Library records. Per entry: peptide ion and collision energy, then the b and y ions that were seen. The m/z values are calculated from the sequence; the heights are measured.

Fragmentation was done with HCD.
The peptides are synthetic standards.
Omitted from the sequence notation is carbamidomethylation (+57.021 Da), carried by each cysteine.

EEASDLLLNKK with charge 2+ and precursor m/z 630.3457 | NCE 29
147.113 19.0 "y1"; 259.092 58.5 "b2"; 275.208 21.5 "y2"; 330.130 13.4 "b3"; 364.755 6.4 "y6++"; 389.251 52.9 "y3"
417.162 1.5 "b4"; 422.269 9.4 "y7++"; 465.785 31.9 "y8++"; 501.303 68.4 "y9++"; 502.335 68.3 "y4"; 532.189 6.4 "b5"
565.824 19.3 "y10++"; 615.419 62.6 "y5"; 645.273 7.7 "b6"; 728.503 57.1 "y6"; 758.357 5.5 "b7"; 843.530 50.7 "y7"
930.562 75.4 "y8"; 1001.599 100.0 "y9"; 1113.579 4.1 "b10"; 1130.642 3.6 "y10"

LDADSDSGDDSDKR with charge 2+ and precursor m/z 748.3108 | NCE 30
175.119 15.4 "y1"; 229.118 53.9 "b2"; 300.155 16.9 "b3"; 303.214 66.7 "y2"; 415.182 22.4 "b4"; 418.241 2.9 "y3"
440.194 8.0 "y8++"; 497.707 4.7 "y9++"; 502.214 6.0 "b5"; 505.273 15.1 "y4"; 541.223 31.6 "y10++"; 598.737 24.4 "y11++"
617.241 11.9 "b6"; 620.300 18.3 "y5"; 634.255 100.0 "y12++"; 691.769 47.3 "y13++"; 704.273 3.8 "b7"; 735.327 8.0 "y6"
792.348 33.8 "y7"; 876.322 3.0 "b9"; 879.380 63.8 "y8"; 991.349 5.1 "b10"; 994.407 37.7 "y9"; 1081.439 52.1 "y10"
1193.408 7.5 "b12"; 1196.466 27.7 "y11"; 1267.503 18.8 "y12"; 1382.530 6.7 "y13"

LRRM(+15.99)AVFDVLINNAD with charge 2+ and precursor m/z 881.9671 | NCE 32
205.082 3.9 "y2"; 270.192 3.8 "b2"; 319.125 7.8 "y3"; 426.294 11.9 "b3"; 433.168 14.5 "y4"; 503.269 100.0 "b8++"
546.252 12.9 "y5"; 552.803 18.1 "b9++"; 609.345 31.2 "b10++"; 665.887 19.2 "b11++"; 722.908 19.2 "b12++"; 758.404 21.5 "y7"
779.930 27.9 "b13++"; 815.448 20.2 "b14++"; 1005.530 25.2 "b8"

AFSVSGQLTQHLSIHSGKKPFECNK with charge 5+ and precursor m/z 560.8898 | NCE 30
131.081 1.8 "y2++"; 147.113 13.6 "y1"; 219.113 35.4 "b2"; 261.156 5.9 "y2"; 306.145 10.2 "b3"; 397.679 4.9 "y6++"
421.186 5.4 "y3"; 444.556 4.2 "y11+++"; 536.283 2.8 "b15+++"; 554.284 6.0 "y9++"; 578.791 4.6 "b11++"; 594.642 11.8 "y15+++"
597.800 10.3 "y10++"; 637.328 6.8 "y16+++"; 666.330 9.3 "y11++"; 671.011 20.7 "y17+++"; 708.705 15.2 "y18+++"; 735.391 3.4 "b14++"
751.392 6.4 "y19+++"; 766.388 11.2 "y13++"; 770.399 21.4 "y20+++"; 790.409 4.7 "b8"; 794.085 20.2 "b22+++"; 794.350 19.5 "y6"
799.409 100.0 "y21+++"; 822.930 9.3 "y14++"; 891.457 9.5 "b9"; 891.459 9.5 "y15++"; 922.445 4.0 "y7"; 1006.013 9.5 "y17++"
1062.555 3.0 "y18++"

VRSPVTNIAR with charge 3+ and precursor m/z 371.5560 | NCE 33
172.108 6.6 "b3++"; 175.119 100.0 "y1"; 220.634 7.1 "b4++"; 246.156 75.3 "y2"; 256.177 47.0 "b2"; 320.692 5.4 "b6++"
343.209 96.4 "b3"; 359.240 47.5 "y3"; 440.262 6.6 "b4"; 473.283 65.6 "y4"; 539.330 51.3 "b5"; 574.331 75.1 "y5"
640.378 5.4 "b6"; 754.421 15.8 "b7"

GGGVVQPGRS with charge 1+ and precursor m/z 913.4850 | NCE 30
262.151 8.3 "y2"; 271.140 64.6 "b4"; 370.208 58.1 "b5"; 416.225 76.0 "y4"; 498.267 46.0 "b6"; 544.284 21.0 "y5"
595.320 8.9 "b7"; 643.352 10.8 "y6"; 799.442 8.3 "y8"; 808.442 100.0 "b9"